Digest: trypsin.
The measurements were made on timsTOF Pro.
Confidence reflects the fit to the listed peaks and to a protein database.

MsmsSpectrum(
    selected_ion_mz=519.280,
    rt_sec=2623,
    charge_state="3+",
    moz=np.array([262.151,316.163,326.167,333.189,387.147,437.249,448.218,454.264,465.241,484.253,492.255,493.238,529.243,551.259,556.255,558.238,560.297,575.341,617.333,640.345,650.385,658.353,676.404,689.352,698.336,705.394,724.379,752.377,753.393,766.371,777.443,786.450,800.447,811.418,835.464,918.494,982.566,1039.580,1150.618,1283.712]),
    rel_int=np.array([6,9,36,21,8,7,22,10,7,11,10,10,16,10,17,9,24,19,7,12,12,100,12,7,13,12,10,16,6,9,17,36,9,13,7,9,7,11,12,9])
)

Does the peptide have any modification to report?
Affirmative: oxidation on M3.

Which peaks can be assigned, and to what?
316.16 y2-NH3; 326.17 internal PLD; 333.19 y2; 448.22 y3; 454.26 internal KPLD; 556.26 b5-H2O; 640.35 y5-H2O; 650.39 internal PVKPLD; 658.35 y5; 705.39 y12-H2O(2+); 752.38 b7-H2O; 786.45 y6; 982.57 y8; 1039.58 y9; 1150.62 y10-NH3

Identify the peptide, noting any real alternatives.
QLM[+15.9949]QGPVKPLDWK (prob. 0.99)

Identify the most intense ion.
Identity of m/z 658.353: y5 - the last 5 residues (PLDWK), charge 1+.